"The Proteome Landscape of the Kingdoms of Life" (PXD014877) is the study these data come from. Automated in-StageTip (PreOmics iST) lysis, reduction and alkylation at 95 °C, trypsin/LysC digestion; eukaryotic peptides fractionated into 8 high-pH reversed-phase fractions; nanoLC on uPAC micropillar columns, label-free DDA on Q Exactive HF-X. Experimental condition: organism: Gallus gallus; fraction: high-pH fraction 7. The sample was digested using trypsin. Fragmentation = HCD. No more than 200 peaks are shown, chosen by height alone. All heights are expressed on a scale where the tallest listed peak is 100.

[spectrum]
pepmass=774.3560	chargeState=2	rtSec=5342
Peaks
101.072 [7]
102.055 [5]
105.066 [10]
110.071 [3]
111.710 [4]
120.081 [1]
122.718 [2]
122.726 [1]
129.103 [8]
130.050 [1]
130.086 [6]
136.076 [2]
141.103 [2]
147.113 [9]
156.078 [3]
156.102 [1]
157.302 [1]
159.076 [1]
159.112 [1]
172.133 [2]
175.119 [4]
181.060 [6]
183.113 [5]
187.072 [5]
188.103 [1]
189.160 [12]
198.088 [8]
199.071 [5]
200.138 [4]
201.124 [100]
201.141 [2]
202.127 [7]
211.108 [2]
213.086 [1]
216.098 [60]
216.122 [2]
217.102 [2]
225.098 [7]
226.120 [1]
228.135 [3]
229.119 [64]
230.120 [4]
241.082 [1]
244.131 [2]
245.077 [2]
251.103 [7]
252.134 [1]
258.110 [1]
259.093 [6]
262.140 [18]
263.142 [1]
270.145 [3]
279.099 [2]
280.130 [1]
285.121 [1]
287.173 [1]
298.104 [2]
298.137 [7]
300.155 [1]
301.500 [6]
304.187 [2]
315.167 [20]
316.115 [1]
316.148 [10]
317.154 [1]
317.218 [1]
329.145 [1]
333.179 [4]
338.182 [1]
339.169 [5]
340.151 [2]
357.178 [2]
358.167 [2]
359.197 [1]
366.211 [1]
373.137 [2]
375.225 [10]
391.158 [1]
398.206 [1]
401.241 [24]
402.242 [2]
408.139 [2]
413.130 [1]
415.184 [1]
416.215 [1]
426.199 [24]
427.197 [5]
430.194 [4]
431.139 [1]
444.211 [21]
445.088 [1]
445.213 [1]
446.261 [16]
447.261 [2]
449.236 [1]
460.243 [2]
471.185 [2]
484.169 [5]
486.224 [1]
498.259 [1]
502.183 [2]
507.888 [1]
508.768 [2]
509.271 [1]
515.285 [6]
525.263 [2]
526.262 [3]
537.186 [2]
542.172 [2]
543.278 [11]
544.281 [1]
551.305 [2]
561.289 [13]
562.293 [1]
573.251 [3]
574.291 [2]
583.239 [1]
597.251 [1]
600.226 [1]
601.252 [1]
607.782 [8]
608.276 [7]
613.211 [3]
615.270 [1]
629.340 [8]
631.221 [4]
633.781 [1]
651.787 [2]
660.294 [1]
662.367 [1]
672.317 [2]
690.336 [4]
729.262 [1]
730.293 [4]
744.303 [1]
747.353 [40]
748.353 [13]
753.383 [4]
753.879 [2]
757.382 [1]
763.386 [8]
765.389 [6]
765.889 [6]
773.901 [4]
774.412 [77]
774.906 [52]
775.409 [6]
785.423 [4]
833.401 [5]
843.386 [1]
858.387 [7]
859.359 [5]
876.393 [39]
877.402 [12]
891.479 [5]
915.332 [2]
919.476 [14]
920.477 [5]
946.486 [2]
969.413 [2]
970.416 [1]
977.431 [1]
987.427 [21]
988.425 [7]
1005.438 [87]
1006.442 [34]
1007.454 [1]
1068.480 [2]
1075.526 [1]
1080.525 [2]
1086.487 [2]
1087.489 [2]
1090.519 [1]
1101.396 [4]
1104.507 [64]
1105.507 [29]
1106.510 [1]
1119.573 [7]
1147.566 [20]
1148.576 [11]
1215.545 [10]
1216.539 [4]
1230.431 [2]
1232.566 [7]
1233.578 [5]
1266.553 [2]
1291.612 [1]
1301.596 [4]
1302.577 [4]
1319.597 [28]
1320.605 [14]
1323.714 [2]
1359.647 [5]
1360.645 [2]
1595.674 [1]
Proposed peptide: DISQVEEGEDALDK
Probability: 99%
Modified residues: none; Error: -1.6 ppm; Protein's organism: Gallus gallus; Observed mass: 1546.697 Da; Order not shown by the fragments: D1-I2
Marked peaks: 201.124: a2 | 1005.438: y9 | 229.119: b2 | 1104.507: y10 | 216.098: internal SQ | 747.353: y7 | 876.393: y8 | 1006.442: y9 isotope | 1105.507: y10 isotope | 1319.597: y12 | 426.199: b4-H2O | 987.427: b9 | 444.211: b4 | 315.167: internal SQV | 262.140: y2 | 446.261: y4 | 1320.605: y12 isotope | 561.289: y5 | 748.353: y7 isotope | 877.402: y8 isotope | 543.278: b5 | 1215.545: y11-NH3 | 316.148: b3 | 375.225: y3 | 147.113: y1 | 198.088: internal SQ-H2O | 129.103: y1-H2O | 607.782: y11-H2O 2+ | 202.127: a2 isotope | 858.387: b8 | 298.137: b3-H2O | 1232.566: y11 | 101.072: immonium Q | 988.425: b9 isotope | 608.276: y11-NH3 2+ | 259.093: internal EE | 515.285: a5 | 130.086: y1-NH3 | 102.055: immonium E | 1233.578: y11 isotope | 187.072: internal EG | 339.169: internal QVE-H2O | 230.120: b2 isotope | 1301.596: y12-H2O | 200.138: internal QV-CO | 690.336: y6 | 1302.577: y12-NH3 | 1216.539: y11-NH3 isotope | 228.135: internal QV | 525.263: b5-H2O | 211.108: b2-H2O | 672.317: b6 | 1086.487: y10-H2O | 651.787: y12-NH3 2+ | 244.131: y2-H2O | 447.261: y4 isotope | 357.178: internal QVE | 1087.489: y10-H2O isotope | 298.104: internal EEG-H2O | 373.137: internal GEDA | 245.077: internal ED | 969.413: b9-H2O | 217.102: internal SQ isotope | 316.115: internal EEG | 445.213: b4 isotope | 562.293: y5 isotope | 970.416: b9-H2O isotope | 241.082: internal EE-H2O | 544.281: b5 isotope | 1007.454: y9 2nd isotope | 1106.510: y10 2nd isotope | 431.139: internal EGED | 415.184: internal VEEG | 188.103: internal SQ-CO | 486.224: internal QVEE | 263.142: y2 isotope | 416.215: a4 | 300.155: internal DAL | 317.154: b3 isotope | 159.076: internal EG-CO